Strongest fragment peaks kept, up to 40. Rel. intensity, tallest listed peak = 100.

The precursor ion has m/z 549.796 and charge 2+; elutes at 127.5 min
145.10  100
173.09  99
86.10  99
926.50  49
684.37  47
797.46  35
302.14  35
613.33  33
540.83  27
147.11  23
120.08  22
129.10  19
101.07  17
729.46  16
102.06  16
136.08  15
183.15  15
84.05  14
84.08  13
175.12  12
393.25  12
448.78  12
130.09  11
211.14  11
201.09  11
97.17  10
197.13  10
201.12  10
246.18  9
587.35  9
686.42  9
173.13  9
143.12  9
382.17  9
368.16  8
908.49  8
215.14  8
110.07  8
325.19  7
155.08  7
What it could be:
1. TAELAGYFVK, 99%
Theoretical neutral mass: 1097.5757 Da; Share of listed intensity explained: 77%; Backbone bonds with an ion: 7 of 9; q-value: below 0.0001; Measured neutral mass: 1097.577 Da; Residues whose order the peaks leave open: T1-A2, G6-Y7
Peaks accounted for: a2+ (145.10), b2+ (173.09), imm L/I (86.10), y8+ (926.50), y6+ (684.37), y7+ (797.46), b3+ (302.14), y5+ (613.33), y1+ (147.11), imm F (120.08), y1-H2O+ (129.10), imm E (102.06), imm Y (136.08), imm E-H2O (84.05), imm K-NH3 (84.08), y3+ (393.25), y1-NH3+ (130.09), AE internal (201.09), y2+ (246.18), GYF internal (368.16), y8-H2O+ (908.49), b2-H2O+ (155.08)

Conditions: The origin of the sample is Drosophila melanogaster. Conditions of this sample: strain: S2R+; material: cells; genotype: control knockdown (lacZ dsRNA). Digestion was done with trypsin. Setup: Q Exactive Plus, HCD.